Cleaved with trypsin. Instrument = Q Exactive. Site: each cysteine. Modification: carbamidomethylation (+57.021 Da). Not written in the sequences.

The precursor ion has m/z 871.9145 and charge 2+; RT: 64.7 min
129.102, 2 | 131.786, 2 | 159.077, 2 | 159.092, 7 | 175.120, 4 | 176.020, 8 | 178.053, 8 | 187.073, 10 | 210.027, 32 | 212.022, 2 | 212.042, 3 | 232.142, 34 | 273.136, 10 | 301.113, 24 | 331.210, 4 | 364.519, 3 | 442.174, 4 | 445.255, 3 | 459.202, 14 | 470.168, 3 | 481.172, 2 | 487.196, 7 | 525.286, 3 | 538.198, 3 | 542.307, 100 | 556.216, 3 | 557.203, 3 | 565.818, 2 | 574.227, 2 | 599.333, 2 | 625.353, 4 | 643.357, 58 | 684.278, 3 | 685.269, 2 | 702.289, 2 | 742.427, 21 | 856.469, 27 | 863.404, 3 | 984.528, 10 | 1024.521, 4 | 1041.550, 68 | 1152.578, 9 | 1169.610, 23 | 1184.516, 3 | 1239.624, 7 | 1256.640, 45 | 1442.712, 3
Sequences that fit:
- GENWSQGQNVTPNVGR: 0.99
Modified residues: none | Molecular formula: C72H111N25O26 | Mass error: +0.7 ppm | Intensity explained: 85% | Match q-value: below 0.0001 | Precursor neutral mass: 1741.814 Da | Residues whose order the peaks leave open: G1-E2
Peaks accounted for: y(1) at 175.120, y(2) at 232.142, y(3) at 331.210, y(4) at 445.255, y(5) at 542.307, y(6) at 643.357, y(7) at 742.427, y(8) at 856.469, y(9) at 984.528, y(10) at 1041.550, y(11) at 1169.610, y(12) at 1256.640, y(13) at 1442.712, b(2) at 187.073, b(3) at 301.113, b(4) at 487.196, b(5) at 574.227, b(6) at 702.289, y(5)-NH3 at 525.286, y(10)-NH3 at 1024.521, y(11)-NH3 at 1152.578, y(12)-NH3 at 1239.624, b(4)-NH3 at 470.168, b(5)-H2O at 556.216, b(5)-NH3 at 557.203, b(6)-H2O at 684.278, a(2) at 159.077, a(4) at 459.202, precursor-NH3(2+) at 863.404, imm(W) at 159.092